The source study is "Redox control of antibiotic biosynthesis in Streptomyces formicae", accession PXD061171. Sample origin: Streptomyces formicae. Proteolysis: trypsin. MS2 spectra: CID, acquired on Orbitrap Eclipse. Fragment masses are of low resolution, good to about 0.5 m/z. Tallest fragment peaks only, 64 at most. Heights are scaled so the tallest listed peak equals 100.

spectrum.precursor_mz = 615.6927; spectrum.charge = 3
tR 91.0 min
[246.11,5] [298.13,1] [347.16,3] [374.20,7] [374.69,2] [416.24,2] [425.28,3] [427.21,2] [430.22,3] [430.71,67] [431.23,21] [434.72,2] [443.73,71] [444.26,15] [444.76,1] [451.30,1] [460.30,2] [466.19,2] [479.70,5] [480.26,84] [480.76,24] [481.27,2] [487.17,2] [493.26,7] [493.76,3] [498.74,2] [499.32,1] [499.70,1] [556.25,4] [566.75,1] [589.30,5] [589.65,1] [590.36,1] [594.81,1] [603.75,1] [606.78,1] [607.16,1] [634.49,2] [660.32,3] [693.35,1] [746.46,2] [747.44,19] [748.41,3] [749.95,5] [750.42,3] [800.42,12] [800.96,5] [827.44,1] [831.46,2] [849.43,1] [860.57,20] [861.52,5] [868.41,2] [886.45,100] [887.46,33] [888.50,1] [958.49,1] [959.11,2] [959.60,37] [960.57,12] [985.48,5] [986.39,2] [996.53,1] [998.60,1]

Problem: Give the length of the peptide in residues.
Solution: Number of residues: 14.

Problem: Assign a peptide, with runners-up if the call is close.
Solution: [TMTpro]-SIELLVPEAELTAR
Reliability: 99%
Competing matches: none found

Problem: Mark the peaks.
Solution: y2 246.11, y3 347.16, b5++ 430.71, y8-H2O++ 434.72, y8++ 443.73, y4 460.30, b6++ 480.26, y9++ 493.26, y5 589.30, b3 634.49, y6 660.32, b4 747.44, b4 isotope 748.41, b11++ 749.95, b12++ 800.42, b5 860.57, b5 isotope 861.52, y8 886.45, y8 isotope 887.46, b6 959.60, b6 isotope 960.57, y9 985.48, y9 isotope 986.39